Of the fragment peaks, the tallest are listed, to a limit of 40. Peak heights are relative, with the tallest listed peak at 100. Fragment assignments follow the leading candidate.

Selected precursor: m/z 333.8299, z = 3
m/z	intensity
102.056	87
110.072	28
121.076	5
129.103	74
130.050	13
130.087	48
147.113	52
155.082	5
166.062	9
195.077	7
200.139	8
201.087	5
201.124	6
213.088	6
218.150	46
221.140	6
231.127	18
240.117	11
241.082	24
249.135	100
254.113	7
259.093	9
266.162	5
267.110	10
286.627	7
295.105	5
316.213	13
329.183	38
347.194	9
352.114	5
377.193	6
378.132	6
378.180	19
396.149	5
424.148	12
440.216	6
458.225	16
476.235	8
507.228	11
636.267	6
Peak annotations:
ion	m/z
E immonium	102.056
H immonium	110.072
y1-H2O	129.103
y1-NH3	130.087
y1	147.113
y2-H2O	200.139
internal-EA	201.087
y2-NH3	201.124
y2	218.150
internal-EE-H2O	241.082
b2-NH3	249.135
b4-NH3²⁺	254.113
internal-EE	259.093
b2	266.162
internal-HE	267.110
y3-H2O	329.183
y3	347.194
b3-H2O	377.193
b3-NH3	378.180
internal-HEE	396.149
y4-H2O	458.225
y4	476.235
b5-NH3	636.267
Best hit: KHEEEEAK (prob. 99%)
Theoretical neutral mass: 998.4669 Da
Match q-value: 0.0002
Precursor neutral mass: 998.468 Da
Order taken from the database: K1-H2

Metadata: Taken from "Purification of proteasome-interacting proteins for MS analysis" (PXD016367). The sample was obtained from Homo sapiens. The sample: strain: HCT116; material: cells; genotype: PSMD6-EGFP-3xFLAG knock-in (homozygous); treatment: formaldehyde cross-linking 0.2%; extract: anti-FLAG pull-down, FLAG peptide elution. Enzymatic digestion was performed using trypsin. The spectra come from Q Exactive, and fragmentation was by HCD.